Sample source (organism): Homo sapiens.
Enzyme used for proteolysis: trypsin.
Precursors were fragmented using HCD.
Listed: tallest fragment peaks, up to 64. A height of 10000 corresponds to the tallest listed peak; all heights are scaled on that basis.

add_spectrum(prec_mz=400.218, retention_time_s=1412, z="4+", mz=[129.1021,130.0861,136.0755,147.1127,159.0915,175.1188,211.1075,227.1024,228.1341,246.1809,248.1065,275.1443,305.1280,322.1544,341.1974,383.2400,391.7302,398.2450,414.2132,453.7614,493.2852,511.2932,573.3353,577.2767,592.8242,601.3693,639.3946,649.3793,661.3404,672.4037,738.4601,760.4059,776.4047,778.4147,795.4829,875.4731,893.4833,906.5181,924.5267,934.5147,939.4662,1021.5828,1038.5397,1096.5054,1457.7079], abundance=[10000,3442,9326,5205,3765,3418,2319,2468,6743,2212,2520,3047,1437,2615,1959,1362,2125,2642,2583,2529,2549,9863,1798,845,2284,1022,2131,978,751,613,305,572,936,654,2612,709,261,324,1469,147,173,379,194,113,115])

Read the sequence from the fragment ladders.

The precursor m/z of 400.218 at charge 4+ translates to a neutral mass of 1596.843 Da.

The y-ion series, read from the C-terminus, with a start of 19.018 (water plus a proton):
y1 147.1127: +128.0949 = K
y2 246.1809: +99.0682 = V
y3 383.2400: +137.0591 = H
y4 511.2932: +128.0532 = Q
y5 639.3946: +128.1014 = K
y6 738.4601: +99.0655 = V
y7 795.4829: +57.0228 = G
y8 924.5267: +129.0438 = E
y9 1021.5828: +97.0561 = P
Spacing between the final y ion and MH+: 576.27 = a gap, not read here

b series, read from the N-terminus, starting from a proton (1.007):
b2 228.1341: +227.1268 = a mass that would fit A + R, or L/I + N, or Q + V
b3 414.2132: +186.0791 = W
b4 577.2767: +163.0635 = Y

So far the sequence reads <227.1268>WYPEGVKQHVK, with masses in place of the unread parts.

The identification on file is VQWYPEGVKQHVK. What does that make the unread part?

227.1268 = VQ (calculated 227.127)
Its calculated mass is 1596.841 Da, and the precursor gives 1596.843.

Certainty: 99%
Peak assignments: {"y1-H2O": 129.1021, "y1-NH3": 130.0861, "imm Y": 136.0755, "y1": 147.1127, "imm W": 159.0915, "b2-NH3": 211.1075, "internal PE": 227.1024, "b2": 228.1341, "y2": 246.1809, "y9+++": 341.1974, "y3": 383.2400, "y7++": 398.2450, "b3": 414.2132, "y8-H2O++": 453.7614, "y4-H2O": 493.2852, "y4": 511.2932, "b4": 577.2767, "y10++": 592.8242, "y5": 639.3946, "y6": 738.4601, "y7": 795.4829, "y8-H2O": 906.5181, "y8": 924.5267, "y9": 1021.5828}